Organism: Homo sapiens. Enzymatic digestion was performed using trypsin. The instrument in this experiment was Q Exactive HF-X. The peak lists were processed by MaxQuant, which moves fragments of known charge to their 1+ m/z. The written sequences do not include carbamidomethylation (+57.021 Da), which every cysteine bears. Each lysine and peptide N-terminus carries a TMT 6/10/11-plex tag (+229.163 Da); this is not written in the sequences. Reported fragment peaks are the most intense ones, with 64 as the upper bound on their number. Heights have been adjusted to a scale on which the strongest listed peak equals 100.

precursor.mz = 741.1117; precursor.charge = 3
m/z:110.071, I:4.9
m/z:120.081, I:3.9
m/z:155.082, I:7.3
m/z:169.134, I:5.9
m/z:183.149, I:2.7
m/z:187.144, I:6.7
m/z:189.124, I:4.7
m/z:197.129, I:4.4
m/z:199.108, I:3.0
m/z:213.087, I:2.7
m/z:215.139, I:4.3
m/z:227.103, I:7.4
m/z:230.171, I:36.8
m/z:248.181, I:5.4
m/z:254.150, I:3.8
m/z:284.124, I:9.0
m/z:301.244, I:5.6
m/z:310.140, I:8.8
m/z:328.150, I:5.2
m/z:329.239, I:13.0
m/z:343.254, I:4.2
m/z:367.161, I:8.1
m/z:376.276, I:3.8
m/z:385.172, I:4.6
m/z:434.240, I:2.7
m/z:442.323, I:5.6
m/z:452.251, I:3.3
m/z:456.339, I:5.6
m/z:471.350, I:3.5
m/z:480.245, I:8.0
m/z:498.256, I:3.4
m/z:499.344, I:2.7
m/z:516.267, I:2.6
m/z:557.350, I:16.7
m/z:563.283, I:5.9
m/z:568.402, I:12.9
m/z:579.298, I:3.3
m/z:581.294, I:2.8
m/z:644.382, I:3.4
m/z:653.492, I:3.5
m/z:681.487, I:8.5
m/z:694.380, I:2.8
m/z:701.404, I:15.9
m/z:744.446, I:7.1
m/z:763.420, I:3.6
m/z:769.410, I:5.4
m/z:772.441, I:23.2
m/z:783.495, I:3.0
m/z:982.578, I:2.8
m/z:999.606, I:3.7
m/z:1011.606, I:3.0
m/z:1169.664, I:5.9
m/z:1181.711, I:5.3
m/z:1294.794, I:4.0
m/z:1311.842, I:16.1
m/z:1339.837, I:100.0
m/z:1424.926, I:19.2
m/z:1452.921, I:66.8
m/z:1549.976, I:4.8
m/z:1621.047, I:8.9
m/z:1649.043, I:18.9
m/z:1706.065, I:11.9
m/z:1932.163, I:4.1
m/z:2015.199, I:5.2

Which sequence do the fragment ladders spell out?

The neutral mass of the precursor (m/z 741.1117, 3+) is 2220.313 Da.

y ions: C-terminus first, starting mass water plus a proton (19.018):
y2 189.124: +170.106 = maybe A + V, or G + L/I; order not shown
y ion 516.267: +327.143 = a gap of unknown composition
y ion 769.410: +253.143 = maybe P + R; order not shown
From the last y ion up to MH+: 1451.91 = a gap of unknown composition

b fragments, read from the N-terminus, starting with one proton (1.007):
b1 329.239: +328.232 = V with the terminal +229.16
b2 442.323: +113.084 = L/I
b3 557.350: +115.027 = D
b4 644.382: +87.032 = S
b5 701.404: +57.022 = G
b6 772.441: +71.037 = A
b8 982.578: +210.137 = maybe L/I + P; order not shown
b9 1339.837: +357.259 = K(+229.16)
b10 1452.921: +113.084 = L/I
b11 1549.976: +97.055 = P
b12 1649.043: +99.067 = V
b13 1706.065: +57.022 = G
b15 1932.163: +226.098 = maybe E + P; order not shown
Last b ion to MH+ minus water: 271.15 = maybe D + R; order not shown

The complement of y 189.124 lies 101.04 from b 1932.163: T

These steps get as far as VLDSGA(210.137 Da)KLPVG(226.098 Da)T(170.106 Da), leaving the gaps open. Any L could be I.

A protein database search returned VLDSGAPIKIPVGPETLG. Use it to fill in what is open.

PI accounts for the 210.137 gap (calc. 210.137).
PE accounts for the 226.098 gap (calc. 226.095).
LG accounts for the 170.106 gap (calc. 170.106).
Its calculated mass is 2220.314 Da, and the precursor gives 2220.313.

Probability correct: 99%
Peak assignments: 155.082 int. GP, 169.134 int. PV-CO, 187.144 int. TL-CO, 189.124 y2, 197.129 int. PV, 199.108 int. PE-CO, 215.139 int. TL, 227.103 int. PE, 230.171 cleaved tag, 254.150 int. PVG, 284.124 int. GPE, 301.244 a1, 310.140 int. PET-H2O, 328.150 int. PET, 329.239 b1, 385.172 int. GPET, 442.323 b2, 471.350 int. IK, 480.245 int. PVGPE, 498.256 y5-H2O, 516.267 y5, 557.350 b3, 568.402 int. PIK, 581.294 int. PVGPET, 644.382 b4, 681.487 int. PIKI, 701.404 b5, 744.446 a6, 769.410 y8, 772.441 b6, 982.578 b8, 1311.842 a9, 1339.837 b9, 1424.926 a10, 1452.921 b10, 1549.976 b11, 1621.047 a12, 1649.043 b12, 1706.065 b13, 1932.163 b15, 2015.199 b16-H2O